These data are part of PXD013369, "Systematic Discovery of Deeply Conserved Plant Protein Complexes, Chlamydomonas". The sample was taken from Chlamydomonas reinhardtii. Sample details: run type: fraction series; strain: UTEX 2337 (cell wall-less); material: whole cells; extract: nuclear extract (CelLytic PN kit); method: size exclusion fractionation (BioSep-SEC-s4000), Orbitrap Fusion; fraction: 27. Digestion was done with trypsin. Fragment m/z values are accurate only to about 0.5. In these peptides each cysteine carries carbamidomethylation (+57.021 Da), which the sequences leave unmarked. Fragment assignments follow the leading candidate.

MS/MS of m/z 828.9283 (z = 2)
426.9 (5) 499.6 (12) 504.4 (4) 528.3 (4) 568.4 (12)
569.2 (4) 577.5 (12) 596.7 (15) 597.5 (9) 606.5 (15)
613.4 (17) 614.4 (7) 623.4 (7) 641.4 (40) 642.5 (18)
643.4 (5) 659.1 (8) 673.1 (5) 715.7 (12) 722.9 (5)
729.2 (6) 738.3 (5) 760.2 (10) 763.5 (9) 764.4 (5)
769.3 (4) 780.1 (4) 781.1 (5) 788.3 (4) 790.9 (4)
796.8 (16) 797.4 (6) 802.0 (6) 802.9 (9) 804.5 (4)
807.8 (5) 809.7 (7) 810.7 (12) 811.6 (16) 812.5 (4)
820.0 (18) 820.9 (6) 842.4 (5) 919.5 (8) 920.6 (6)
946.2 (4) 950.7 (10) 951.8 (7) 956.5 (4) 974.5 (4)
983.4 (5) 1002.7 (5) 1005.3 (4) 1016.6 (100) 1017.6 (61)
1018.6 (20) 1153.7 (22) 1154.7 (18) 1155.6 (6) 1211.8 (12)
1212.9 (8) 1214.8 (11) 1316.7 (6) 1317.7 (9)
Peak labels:
763.5  y6
919.5  y8 +GV
1016.6  y9 +P
1153.7  y10 +H
577.5  y10^2+
1316.7  y11 +Y
659.1  y11^2+
715.7  y12^2+ +I
504.4  b5
641.4  b6 +H
738.3  b7 +P
568.4  y10-H2O^2+
623.4  b6-H2O
613.4  a6
820.0  precursor-H2O^2+
642.5  b6 13C
764.4  y6 13C
920.6  y8 13C
1017.6  y9 13C
1154.7  y10 13C
ID: GGIIYHPGVTLENMR
Posterior probability: 0.90
Competing matches: -
Modified residues: none; Formula: C73H117N21O21S; Monoisotopic mass: 1655.8454 Da; Share of listed intensity explained: 54%; Cleavages seen: 6 of 14; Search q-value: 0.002; Source protein: Glutamate dehydrogenase (gdh, Q7XXT3); Species: Chlamydomonas reinhardtii; Precursor neutral mass: 1655.842 Da; Order not shown by the fragments: G1-I3, G8-V9, T10-R15